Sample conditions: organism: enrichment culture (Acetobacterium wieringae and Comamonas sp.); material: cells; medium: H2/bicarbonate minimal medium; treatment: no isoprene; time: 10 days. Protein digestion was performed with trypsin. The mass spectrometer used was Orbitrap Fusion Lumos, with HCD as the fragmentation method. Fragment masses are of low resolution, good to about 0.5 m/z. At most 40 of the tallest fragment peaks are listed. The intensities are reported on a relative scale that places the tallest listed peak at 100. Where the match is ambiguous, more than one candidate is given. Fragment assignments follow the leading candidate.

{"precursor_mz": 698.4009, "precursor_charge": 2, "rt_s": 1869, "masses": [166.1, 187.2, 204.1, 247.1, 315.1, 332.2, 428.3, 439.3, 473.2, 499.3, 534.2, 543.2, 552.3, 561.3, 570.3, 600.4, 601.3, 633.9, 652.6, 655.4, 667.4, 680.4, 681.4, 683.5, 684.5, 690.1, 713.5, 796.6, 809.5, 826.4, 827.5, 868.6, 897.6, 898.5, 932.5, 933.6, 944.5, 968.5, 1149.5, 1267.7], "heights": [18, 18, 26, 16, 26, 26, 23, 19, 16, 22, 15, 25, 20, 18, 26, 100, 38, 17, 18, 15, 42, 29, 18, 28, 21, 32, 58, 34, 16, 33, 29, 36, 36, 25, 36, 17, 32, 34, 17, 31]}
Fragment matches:
m/z 187.2: y2-NH3+
m/z 204.1: y2+
m/z 315.1: b3+
m/z 332.2: y4+
m/z 428.3: b4+
m/z 499.3: b5+
m/z 543.2: y6+
m/z 552.3: b6-H2O+
m/z 561.3: b12++
m/z 570.3: b6+
m/z 600.4: y7+
m/z 601.3: y7+ isotope
m/z 655.4: a7+
m/z 683.5: b7+
m/z 713.5: y8+
m/z 796.6: b8+
m/z 809.5: y9-NH3+
m/z 826.4: y9+
m/z 897.6: y10+
m/z 898.5: y10+ isotope
m/z 932.5: b10-H2O+
m/z 968.5: y11+
m/z 1267.7: y14+
Peptide call: KGELAALIGPNGAGK
Estimated confidence: 0.99
Not ruled out: none in contention
Modifications: none
Chemical formula: C61H106N18O19
Monoisotopic mass: 1394.7882 Da
Mass error: -0.7 ppm
Bonds covered: 11 of 14
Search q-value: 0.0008
Order taken from the database: G2-E3, P10-N11, G14-K15